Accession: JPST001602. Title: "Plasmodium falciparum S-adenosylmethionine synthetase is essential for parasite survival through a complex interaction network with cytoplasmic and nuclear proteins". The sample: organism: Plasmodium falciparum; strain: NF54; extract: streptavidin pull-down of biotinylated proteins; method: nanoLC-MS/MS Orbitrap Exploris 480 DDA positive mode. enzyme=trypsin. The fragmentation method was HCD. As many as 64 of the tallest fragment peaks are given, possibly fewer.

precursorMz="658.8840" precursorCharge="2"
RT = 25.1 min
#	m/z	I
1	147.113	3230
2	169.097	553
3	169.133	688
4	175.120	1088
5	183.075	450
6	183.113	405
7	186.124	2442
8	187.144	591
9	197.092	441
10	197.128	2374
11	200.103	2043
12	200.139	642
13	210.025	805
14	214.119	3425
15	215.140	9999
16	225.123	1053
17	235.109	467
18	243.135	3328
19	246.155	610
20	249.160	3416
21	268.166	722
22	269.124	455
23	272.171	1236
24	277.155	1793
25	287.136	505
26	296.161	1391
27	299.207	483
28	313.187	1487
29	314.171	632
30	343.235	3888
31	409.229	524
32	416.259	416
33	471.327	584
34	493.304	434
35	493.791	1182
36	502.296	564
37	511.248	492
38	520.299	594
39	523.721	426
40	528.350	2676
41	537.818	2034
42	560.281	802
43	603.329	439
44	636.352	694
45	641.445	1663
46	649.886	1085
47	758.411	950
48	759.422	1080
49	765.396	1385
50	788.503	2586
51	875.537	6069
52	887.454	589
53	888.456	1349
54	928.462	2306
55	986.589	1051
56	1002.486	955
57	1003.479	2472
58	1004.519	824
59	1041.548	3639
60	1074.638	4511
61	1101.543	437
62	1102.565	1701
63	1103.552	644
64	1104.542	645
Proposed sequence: EIAQSFLGKPVK
Posterior probability: 99%
Chemical formula: C61H101N15O17; Matched intensity: 58%; Neutral mass: 1315.753 Da
Peaks accounted for:
147.113 y1
169.133 int. PV-CO
186.124 int. GK
197.128 int. PV
200.103 int. AQ
215.140 a2
225.123 b2-H2O
235.109 int. SF
243.135 b2
269.124 int. AQS-H2O
287.136 int. AQS
296.161 b3-H2O
299.207 int. LGK
314.171 b3
343.235 y3
471.327 y4
493.304 y9-H2O++
493.791 y9-NH3++
502.296 y9++
511.248 b5-H2O
528.350 y5
537.818 y10++
641.445 y6
649.886 precursor-H2O++
788.503 y7
875.537 y8
1074.638 y10
Another precursor seems to contribute: VNVDEVGGEALGR (2+, m/z 657.84): y1 175.120, b2 214.119, b3 313.187, y4 416.259, y8 758.411, y9 887.454, y10 1002.486